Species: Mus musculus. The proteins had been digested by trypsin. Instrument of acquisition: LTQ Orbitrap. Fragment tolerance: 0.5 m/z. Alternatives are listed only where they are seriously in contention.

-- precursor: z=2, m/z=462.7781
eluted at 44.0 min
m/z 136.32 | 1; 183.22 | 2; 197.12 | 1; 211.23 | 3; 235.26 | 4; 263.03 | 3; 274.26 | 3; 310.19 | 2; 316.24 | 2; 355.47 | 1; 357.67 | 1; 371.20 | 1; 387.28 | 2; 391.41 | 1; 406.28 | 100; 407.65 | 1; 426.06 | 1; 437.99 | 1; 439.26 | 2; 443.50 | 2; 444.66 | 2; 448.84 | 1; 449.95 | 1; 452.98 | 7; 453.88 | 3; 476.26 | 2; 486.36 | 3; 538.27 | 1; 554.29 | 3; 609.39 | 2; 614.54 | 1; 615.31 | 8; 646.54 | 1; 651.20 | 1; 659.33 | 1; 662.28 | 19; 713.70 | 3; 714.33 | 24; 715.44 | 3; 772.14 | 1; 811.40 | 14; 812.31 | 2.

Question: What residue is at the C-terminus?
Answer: Lysine [K].

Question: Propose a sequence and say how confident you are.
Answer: LPVEVAYK[+6.0201] 0.99

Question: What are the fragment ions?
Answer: y4 at 486.36, y5 at 615.31, y6 at 714.33, y7 at 811.40, y7^2 at 406.28, b2 at 211.23, y6 isotope at 715.44, y7 isotope at 812.31

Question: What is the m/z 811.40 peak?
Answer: What appears at m/z 811.40 is y7, namely the last 7 residues (PVEVAYK), charge 1+.

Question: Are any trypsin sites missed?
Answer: None present.